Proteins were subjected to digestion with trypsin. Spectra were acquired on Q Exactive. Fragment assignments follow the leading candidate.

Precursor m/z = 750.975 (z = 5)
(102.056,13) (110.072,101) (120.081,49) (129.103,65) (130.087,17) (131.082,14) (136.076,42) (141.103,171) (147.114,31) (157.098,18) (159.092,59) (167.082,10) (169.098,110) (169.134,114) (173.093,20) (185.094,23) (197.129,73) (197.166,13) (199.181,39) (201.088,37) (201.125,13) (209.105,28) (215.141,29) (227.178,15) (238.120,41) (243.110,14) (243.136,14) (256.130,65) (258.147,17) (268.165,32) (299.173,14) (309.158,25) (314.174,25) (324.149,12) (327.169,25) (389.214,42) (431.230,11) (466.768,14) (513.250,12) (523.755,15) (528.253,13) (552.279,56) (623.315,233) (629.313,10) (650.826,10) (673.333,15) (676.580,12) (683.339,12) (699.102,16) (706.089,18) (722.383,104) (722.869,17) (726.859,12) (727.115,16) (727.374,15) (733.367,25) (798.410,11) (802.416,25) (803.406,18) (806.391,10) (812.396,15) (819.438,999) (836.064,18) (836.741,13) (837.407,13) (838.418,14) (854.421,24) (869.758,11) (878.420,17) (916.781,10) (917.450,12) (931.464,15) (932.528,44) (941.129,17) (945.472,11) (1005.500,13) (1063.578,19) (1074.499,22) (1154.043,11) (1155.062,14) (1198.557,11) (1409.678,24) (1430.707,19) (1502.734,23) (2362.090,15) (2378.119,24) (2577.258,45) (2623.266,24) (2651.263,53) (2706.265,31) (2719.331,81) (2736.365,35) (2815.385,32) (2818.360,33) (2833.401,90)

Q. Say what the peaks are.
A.
  102.06 immonium E
  110.07 immonium H
  120.08 immonium F
  129.10 y1-H2O+
  130.09 y1-NH3+
  136.08 immonium Y
  141.10 a2+
  147.11 y1+
  157.10 internal PS-CO
  159.09 immonium W
  167.08 internal PS-H2O
  169.10 b2+
  169.13 internal PV-CO
  173.09 internal AE-CO
  185.09 internal PS
  197.13 internal PV
  199.18 internal LL-CO
  201.09 internal AE
  201.13 internal TV
  215.14 internal EL-CO
  227.18 internal LL
  238.12 b3-H2O+
  243.11 internal NQ
  243.14 internal EL
  256.13 b3+
  258.15 y2-NH3+
  268.17 internal PVA
  299.17 a4+
  309.16 b4-H2O+
  314.17 internal AEL
  324.15 internal HW
  327.17 b4+
  389.21 y3+
  431.23 internal PVAY
  466.77 y8++
  513.25 b5+
  552.28 y4+
  623.32 y5+
  673.33 internal PVAYNQ
  722.38 y6+
  802.42 y7-NH3+
  819.44 y7+
  836.06 b21+++
  838.42 b14++
  932.53 y8+
  1005.50 b9+
  2378.12 b20+
  2577.26 b22+
  2706.27 b23+

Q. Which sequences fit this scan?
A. APSAWNLQHWHFTVFHSDESKAELLPVAYNQK - secure

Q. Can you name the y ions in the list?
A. y1, y3, y4, y5, y6, y7 and y8.

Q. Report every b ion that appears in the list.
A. b2, b3, b4, b5, b9, b14, b20, b21, b22 and b23.

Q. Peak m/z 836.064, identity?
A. m/z 836.064 is labelled b21+++, which refers to the first 21 residues (APSAWNLQHWHFTVFHSDESK), charge 3+.

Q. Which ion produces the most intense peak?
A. The ion y7+ accounts for m/z 819.438: the last 7 residues (PVAYNQK), charge 1+.